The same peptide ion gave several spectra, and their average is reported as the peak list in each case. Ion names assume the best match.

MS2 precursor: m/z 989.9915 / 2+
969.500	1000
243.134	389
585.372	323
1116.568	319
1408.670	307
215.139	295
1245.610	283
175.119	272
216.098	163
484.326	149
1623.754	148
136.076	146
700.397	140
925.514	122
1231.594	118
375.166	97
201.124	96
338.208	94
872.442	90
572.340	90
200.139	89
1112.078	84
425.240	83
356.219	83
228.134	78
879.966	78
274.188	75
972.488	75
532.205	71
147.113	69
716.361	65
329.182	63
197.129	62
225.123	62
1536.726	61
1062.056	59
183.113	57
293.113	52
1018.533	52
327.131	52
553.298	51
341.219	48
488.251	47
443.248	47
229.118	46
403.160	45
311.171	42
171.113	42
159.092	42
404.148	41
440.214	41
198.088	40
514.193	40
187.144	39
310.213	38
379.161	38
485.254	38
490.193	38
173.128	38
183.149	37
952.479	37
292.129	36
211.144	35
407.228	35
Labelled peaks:
imm. Y: 136.076
internal LS-CO: 173.128
y1: 175.119
internal LS-H2O: 183.113
internal PI-CO: 183.149
internal SQ-H2O: 198.088
internal LS: 201.124
internal PI: 211.144
a2: 215.139
internal SQ: 216.098
b2-H2O: 225.123
b2: 243.134
y2: 274.188
internal QY: 292.129
internal YD[+14.0157]: 293.113
internal PIV: 310.213
internal LSQ-H2O: 311.171
internal LSQ: 329.182
b3-H2O: 338.208
b3: 356.219
internal SQY: 379.161
b4-H2O: 425.240
b4: 443.248
y4: 484.326
y9 2+: 485.254
b5-H2O: 553.298
y5: 585.372
y6: 700.397
b6-H2O: 716.361
y8: 872.442
y9-NH3: 952.479
y9: 969.500
y10: 1116.568
y11: 1245.610
y12: 1408.670
y13: 1536.726
y14: 1623.754
Candidates, best first:
* ELLSQYD[+14.0157]FPGDDTPIVR (prob. 99%)
Mods: methylation on D7
Explained intensity: 76%
Bond coverage: 13 of 16
Order taken from the database: E1-L2, G10-D11, P14-I15

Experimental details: Sampled organism(s): Escherichia coli. Fragmentation | HCD.